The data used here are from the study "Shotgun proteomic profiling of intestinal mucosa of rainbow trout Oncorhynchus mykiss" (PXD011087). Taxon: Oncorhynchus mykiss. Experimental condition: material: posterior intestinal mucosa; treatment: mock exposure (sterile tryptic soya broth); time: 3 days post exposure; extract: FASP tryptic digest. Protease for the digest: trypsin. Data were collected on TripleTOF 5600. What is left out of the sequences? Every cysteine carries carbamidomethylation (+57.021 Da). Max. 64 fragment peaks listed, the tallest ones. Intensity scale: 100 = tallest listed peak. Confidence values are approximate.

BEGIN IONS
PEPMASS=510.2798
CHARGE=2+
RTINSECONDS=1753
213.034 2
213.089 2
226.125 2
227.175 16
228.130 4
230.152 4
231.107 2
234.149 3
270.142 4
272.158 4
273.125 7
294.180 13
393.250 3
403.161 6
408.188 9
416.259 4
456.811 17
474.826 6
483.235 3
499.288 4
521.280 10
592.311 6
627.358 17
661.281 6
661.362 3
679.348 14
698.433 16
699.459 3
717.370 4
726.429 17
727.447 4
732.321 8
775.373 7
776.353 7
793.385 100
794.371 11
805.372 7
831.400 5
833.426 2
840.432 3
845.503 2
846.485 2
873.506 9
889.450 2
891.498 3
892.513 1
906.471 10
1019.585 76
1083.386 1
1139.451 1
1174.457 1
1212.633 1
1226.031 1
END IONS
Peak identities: 408.188 = y3; 521.280 = y4; 592.311 = y5; 679.348 = y6; 793.385 = y7; 906.471 = y8; 227.175 = b2; 499.288 = b5; 230.152 = y2-18; 775.373 = y7-18; 776.353 = y7-17; 889.450 = y8-17; 272.158 = int. SAI
Candidate sequences:
* IINSAICTK: almost certain, 99%
Intensity explained: 40%
Bond coverage: 6 of 8
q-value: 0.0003